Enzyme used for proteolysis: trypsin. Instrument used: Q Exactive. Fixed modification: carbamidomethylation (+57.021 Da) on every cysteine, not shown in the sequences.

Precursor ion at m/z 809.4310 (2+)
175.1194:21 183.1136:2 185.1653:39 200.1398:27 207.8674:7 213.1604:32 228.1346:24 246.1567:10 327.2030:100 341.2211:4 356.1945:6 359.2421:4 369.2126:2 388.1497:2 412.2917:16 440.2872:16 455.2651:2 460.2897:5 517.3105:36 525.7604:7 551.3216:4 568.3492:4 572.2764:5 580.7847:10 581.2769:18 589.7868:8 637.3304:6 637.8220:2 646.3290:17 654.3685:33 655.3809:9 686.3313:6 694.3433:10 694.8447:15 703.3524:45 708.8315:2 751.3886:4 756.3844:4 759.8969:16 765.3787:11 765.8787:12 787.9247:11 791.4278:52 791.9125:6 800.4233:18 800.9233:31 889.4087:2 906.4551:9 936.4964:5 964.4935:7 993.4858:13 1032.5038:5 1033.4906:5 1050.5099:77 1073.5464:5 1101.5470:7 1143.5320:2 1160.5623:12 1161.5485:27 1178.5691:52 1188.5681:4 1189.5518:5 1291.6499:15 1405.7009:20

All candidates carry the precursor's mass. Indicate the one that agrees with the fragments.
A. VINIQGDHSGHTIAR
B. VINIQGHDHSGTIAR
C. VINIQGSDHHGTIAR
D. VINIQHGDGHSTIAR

VINIQGSDHHGTIAR, labeled C. Tally of matched b and y ions: 20 for A, 20 for B, 24 for C and 17 for D.

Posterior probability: 99%
Assignments: 175.12 y1 | 185.17 a2 | 200.14 IN-CO internal | 213.16 b2 | 228.13 IN internal | 246.16 y2 | 327.20 b3 | 341.22 INI internal | 356.19 NIQ internal | 359.24 y3 | 388.15 QGSD internal | 412.29 a4 | 440.29 b4 | 460.29 y4 | 517.31 y5 | 525.76 y10 2+ | 551.32 b5-NH3 | 568.35 b5 | 580.78 y11-H2O 2+ | 581.28 y11-NH3 2+ | 589.79 y11 2+ | 637.82 y12-NH3 2+ | 646.33 y12 2+ | 654.37 y6 | 694.34 y13-H2O 2+ | 694.84 y13-NH3 2+ | 703.35 y13 2+ | 751.39 y14-NH3 2+ | 759.90 y14 2+ | 791.43 y7 | 800.42 p-H2O 2+ | 800.92 p-NH3 2+ | 906.46 y8 | 936.50 a9 | 964.49 b9 | 993.49 y9 | 1032.50 y10-H2O | 1033.49 y10-NH3 | 1050.51 y10 | 1073.55 a10 | 1101.55 b10 | 1160.56 y11-H2O | 1161.55 y11-NH3 | 1178.57 y11 | 1291.65 y12 | 1405.70 y13